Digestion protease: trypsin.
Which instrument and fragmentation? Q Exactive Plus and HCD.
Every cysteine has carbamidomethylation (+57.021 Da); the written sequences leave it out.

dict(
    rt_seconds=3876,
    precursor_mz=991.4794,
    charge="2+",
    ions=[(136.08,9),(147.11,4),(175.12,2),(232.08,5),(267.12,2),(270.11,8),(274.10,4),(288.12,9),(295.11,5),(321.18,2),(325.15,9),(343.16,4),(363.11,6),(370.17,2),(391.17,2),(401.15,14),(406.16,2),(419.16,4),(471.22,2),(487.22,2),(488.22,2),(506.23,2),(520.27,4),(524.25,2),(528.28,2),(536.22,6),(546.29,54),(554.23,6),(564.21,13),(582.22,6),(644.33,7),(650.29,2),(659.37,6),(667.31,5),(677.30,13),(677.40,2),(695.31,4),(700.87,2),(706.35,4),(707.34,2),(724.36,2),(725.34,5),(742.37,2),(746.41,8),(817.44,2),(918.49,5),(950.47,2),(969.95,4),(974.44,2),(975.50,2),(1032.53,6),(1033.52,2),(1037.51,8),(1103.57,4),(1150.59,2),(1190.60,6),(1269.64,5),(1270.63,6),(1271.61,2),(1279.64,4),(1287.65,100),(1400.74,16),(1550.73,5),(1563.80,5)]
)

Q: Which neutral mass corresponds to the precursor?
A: The expression (m/z − 1.00728) × 2 evaluates to 1980.944 Da.

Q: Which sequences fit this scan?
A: EGTMYLPSANTASLPQSSK
Confidence: 99%
Could also be: none close

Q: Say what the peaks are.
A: y13 1287.65 | y5 546.29 | y14 1400.74 | b4-H2O 401.15 | b5-H2O 564.21 | b6-H2O 677.30 | b3 288.12 | immonium Y 136.08 | y7 746.41 | b3-H2O 270.11 | y13 2+ 644.33 | y12 1190.60 | a5 554.23 | y6 659.37 | b5 582.22 | y13-NH3 1270.63 | y10 1032.53 | y15 1563.80 | y13-H2O 1269.64 | a6 667.31 | y9 918.49 | int MY 295.11 | b4 419.16 | b6 695.31 | y11 1103.57 | y1 147.11 | y8 817.44 | int PSANT 471.22 | y14 2+ 700.87 | y3 321.18 | a4 391.17 | int MY-CO 267.12 | y5-H2O 528.28 | int PSAN 370.17